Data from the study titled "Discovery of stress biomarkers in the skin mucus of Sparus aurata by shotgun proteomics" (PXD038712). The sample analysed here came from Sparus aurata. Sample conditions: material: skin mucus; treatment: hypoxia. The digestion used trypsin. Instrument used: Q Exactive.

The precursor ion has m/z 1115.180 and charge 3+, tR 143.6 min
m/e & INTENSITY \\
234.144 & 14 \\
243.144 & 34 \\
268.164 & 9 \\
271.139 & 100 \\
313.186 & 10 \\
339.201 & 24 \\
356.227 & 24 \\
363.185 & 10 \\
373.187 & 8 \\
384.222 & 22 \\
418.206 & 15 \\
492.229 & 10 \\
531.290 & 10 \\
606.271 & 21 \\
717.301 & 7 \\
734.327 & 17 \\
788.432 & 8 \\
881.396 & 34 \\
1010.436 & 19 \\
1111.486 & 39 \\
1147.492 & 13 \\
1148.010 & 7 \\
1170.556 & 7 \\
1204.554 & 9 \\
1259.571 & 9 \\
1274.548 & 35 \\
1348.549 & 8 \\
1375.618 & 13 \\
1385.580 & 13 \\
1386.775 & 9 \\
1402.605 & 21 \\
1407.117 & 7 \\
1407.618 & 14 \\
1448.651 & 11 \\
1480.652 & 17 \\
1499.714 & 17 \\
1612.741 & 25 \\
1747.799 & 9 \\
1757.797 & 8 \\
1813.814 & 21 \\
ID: GAAAIFMM[Oxidation]QLDDHLGGSPIQYTEFQNEESK (confidence 0.60) or GAAAIFM[Oxidation]MQLDDHLGGSPIQYTEFQNEESK (confidence 0.40)
The peaks do not settle the modification site.
Protein match: Scinderin like a (scinla, A0A671V506); Location: 71-100
Peak assignments (first sequence): 271.139 (b4) | 1111.486 (y9) | 1274.548 (y10) | 881.396 (y7) | 243.144 (a4) | 1612.741 (y13) | 356.227 (a5) | 339.201 (internal-PIQ) | 384.222 (b5) | 606.271 (y5) | 1402.605 (y11) | 1813.814 (y16) | 1010.436 (y8) | 734.327 (y6) | 1480.652 (y25 2+) | 234.144 (y2) | 1407.618 (y24 2+ isotope) | 1385.580 (y11-NH3) | 1448.651 (y25-CH4SO 2+) | 531.290 (b6) | 363.185 (y3) | 492.229 (y4) | 1259.571 (y22-NH3 2+) | 717.301 (y6-NH3) | 1407.117 (y24 2+)